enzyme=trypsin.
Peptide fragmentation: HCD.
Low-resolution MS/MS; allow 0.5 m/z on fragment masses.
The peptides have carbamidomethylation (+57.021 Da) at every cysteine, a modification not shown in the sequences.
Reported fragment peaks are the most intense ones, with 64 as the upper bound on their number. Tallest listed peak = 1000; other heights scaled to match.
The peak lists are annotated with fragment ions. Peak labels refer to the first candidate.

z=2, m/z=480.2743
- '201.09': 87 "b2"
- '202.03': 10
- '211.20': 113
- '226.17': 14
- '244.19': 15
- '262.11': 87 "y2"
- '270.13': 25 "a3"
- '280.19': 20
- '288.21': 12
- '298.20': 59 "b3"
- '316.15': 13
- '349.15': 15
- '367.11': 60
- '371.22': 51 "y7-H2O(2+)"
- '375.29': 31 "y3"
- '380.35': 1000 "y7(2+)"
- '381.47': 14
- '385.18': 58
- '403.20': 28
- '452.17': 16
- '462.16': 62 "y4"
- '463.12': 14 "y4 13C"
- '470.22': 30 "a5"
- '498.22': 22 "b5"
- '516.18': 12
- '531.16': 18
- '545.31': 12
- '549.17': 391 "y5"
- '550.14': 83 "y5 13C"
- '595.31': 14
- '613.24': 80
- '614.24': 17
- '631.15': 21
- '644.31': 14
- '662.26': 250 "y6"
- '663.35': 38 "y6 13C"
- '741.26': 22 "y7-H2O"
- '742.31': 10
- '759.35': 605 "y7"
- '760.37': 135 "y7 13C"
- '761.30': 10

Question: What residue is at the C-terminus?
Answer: Lysine, written K.

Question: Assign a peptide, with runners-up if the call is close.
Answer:
1) SLPLSSIDK, 99%

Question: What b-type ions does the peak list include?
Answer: b2, b3 and b5.

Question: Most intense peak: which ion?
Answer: m/z 380.35 represents y7(2+), namely the last 7 residues (PLSSIDK), charge 2+.

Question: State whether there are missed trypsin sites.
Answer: No site was missed.